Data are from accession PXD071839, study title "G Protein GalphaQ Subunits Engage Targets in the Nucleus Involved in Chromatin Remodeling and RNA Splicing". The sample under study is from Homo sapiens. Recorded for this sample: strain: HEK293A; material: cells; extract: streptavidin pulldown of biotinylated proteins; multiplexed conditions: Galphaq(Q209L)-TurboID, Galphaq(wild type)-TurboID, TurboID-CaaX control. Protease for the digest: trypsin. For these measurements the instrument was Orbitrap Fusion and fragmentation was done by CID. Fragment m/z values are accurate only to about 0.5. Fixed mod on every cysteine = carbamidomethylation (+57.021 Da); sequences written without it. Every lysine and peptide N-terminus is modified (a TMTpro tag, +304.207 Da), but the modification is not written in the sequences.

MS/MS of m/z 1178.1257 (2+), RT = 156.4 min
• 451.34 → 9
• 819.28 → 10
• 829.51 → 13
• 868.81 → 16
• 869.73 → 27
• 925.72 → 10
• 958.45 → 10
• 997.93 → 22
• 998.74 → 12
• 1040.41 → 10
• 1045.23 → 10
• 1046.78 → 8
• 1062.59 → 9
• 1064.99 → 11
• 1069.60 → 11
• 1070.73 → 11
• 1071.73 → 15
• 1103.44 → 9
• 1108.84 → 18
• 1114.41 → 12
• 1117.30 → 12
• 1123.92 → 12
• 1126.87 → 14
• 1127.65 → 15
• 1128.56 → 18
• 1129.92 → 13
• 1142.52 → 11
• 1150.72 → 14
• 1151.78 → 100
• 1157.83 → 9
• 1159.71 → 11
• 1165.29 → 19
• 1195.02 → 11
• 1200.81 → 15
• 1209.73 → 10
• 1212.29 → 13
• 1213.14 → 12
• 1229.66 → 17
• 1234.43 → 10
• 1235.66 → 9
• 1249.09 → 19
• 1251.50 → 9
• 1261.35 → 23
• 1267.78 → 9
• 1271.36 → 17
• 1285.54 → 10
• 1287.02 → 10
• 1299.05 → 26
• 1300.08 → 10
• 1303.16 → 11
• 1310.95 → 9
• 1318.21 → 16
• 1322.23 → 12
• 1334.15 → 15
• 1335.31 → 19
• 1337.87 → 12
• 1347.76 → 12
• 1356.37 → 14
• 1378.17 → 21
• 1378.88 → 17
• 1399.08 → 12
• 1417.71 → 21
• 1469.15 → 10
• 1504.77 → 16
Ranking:
1. MVVTFLMSALESMCK (90%)
PTMs: only the fixed ones
Elemental formula: C91[13C]14H177N19[15N]4O28S4
Monoisotopic mass: 2354.2367 Da
Backbone bonds with an ion: 5 of 14
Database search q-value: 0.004
From protein: General transcription factor II-I (GTF2I, P78347)
Position in protein: 21-35
Peak labels:
| m/z | ion |
|---|---|
| 451.34 | y1 |
| 829.51 | y4 |
| 958.45 | y5 |
| 1071.73 | y6 |
| 1108.84 | b7-H2O |
| 1126.87 | b7 |
| 1229.66 | y8 |